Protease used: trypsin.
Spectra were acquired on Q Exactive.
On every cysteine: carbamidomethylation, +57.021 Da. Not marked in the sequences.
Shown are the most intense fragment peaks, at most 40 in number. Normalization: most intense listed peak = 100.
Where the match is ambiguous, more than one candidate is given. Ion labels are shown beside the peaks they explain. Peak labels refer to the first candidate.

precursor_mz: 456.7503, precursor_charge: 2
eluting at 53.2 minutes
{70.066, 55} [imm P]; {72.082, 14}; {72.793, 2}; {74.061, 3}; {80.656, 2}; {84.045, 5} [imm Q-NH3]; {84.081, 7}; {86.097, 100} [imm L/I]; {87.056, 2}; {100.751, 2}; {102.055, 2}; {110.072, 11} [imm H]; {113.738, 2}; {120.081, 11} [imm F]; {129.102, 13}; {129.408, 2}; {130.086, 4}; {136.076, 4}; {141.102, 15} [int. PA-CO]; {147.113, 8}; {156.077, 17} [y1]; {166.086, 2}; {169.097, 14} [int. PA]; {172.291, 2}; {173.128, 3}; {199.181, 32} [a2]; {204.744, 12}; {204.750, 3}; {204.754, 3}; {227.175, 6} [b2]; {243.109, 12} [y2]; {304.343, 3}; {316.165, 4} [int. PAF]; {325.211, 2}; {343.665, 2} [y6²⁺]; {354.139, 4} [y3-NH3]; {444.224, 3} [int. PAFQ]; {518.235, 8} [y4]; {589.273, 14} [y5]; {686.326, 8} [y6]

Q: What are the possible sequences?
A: {"ILPAFQSH": "confident, 98%"}